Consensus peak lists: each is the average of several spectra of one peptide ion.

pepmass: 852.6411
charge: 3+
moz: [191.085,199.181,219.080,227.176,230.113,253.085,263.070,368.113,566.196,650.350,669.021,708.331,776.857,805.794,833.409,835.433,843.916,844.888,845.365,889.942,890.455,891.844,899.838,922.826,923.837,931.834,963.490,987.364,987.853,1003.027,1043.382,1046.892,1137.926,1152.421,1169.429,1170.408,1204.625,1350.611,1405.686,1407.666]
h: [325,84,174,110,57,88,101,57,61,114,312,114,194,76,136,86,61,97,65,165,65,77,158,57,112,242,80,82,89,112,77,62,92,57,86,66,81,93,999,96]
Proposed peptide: SMDMTQPEGEHSAHEGM(ox)EGMDM(ox)S
Posterior probability: 0.35
Other possibilities: SMDMTQPEGEHSAHEGMEGM(ox)DM(ox)S [0.20]
These differ only in where the modification sits.
Peak labels (top candidate): 191.085 a2, 219.080 b2, 253.085 y2, 368.113 y3, 566.196 b5, 899.838 y17-64^2, 922.826 y17-18^2, 931.834 y17^2, 1152.421 b21^2, 1169.429 y21^2

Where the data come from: The specimen is from Escherichia coli. Precursor fragmentation: HCD.